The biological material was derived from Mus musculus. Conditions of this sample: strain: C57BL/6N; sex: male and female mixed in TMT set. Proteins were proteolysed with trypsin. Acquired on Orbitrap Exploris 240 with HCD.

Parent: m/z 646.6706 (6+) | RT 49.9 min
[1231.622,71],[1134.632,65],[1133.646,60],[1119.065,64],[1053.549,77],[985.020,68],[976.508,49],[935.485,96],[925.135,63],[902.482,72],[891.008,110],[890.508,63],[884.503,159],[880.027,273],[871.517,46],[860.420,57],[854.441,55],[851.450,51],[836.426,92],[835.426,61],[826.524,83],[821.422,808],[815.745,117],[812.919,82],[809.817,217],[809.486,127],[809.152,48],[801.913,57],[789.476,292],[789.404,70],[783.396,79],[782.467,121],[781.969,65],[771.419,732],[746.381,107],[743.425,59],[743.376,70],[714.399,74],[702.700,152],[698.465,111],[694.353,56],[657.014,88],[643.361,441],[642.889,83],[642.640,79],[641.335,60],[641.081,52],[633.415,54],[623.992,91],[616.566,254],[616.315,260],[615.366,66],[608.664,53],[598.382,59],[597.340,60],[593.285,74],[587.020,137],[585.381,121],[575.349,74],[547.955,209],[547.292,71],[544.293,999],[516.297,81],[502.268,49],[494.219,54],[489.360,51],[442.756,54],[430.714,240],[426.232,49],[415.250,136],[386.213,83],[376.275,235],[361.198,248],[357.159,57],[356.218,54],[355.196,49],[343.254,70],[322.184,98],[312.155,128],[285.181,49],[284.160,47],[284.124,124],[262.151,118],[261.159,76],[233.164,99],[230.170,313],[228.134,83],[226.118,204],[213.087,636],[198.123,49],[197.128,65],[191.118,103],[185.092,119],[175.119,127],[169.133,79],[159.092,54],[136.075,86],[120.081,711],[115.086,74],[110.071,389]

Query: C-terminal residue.
Arginine, i.e. R.

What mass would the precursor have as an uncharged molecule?
3873.980 Da, obtained as 6 × (m/z − 1.00728).

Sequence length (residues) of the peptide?
31 amino acid residues.

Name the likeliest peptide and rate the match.
[TMT6plex]-GGAEVQIFAPDVPQMHVIDHTK[TMT6plex]GEPSERESR, probability 99%

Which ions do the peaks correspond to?
175.119 y1 | 262.151 y2 | 547.292 y4 | 226.118 y5^3 | 860.420 y7 | 430.714 y7^2 | 502.268 y11^3 | 821.422 y12^2 | 547.955 y12^3 | 935.485 y14^2 | 623.992 y14^3 | 985.020 y15^2 | 657.014 y15^3 | 1053.549 y16^2 | 702.700 y16^3 | 1119.065 y17^2 | 746.381 y17^3 | 1231.622 y19^2 | 854.441 y20^3 | 925.135 y22^3 | 415.250 b3 | 544.293 b4 | 643.361 b5 | 771.419 b6 | 884.503 b7 | 812.919 y12-NH3^2 | 976.508 y15-NH3^2 | 516.297 a4 | 615.366 a5 | 743.425 a6 | 169.133 VP-CO internal | 185.092 PS internal | 197.128 VP internal | 213.087 PD internal | 228.134 VQ internal | 233.164 IF-CO internal | 261.159 IF internal | 284.124 APD internal | 312.155 PDV internal | 357.159 PQM internal | 494.219 PQMH internal | 593.285 PQMHV internal | 110.071 immonium H | 120.081 immonium F | 230.170 intact tag

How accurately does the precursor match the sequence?
The m/z should be 646.6712 in theory, so the error is -1.0 ppm.

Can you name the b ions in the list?
b3, b4, b5, b6 and b7.